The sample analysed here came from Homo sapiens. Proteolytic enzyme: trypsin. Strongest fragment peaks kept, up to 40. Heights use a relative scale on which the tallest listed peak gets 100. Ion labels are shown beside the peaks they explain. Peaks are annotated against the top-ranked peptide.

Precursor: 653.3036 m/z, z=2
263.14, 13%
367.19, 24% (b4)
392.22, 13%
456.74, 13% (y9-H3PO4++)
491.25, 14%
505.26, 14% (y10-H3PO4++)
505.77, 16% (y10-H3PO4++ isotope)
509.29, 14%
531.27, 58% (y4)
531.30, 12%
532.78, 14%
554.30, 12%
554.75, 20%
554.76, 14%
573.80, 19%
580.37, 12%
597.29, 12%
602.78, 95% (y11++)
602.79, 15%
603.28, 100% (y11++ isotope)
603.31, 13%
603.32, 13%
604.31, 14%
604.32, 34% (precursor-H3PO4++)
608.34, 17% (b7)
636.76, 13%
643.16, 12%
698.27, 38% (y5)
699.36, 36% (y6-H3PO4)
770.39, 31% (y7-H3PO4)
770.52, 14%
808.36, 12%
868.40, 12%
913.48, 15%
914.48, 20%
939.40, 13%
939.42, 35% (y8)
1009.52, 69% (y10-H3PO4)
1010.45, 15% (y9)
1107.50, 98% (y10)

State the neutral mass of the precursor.
In daltons, 1304.593, from (m/z − 1.00728) × 2.

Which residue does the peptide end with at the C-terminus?
Arginine [R].

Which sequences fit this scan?
  TPPAAAVS(ph)PMQR | high

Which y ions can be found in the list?
y4, y5, y8, y9, y10 and y11.

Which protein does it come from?
Cytospin-A (SPECC1L, Q69YQ0), residues 874 to 885.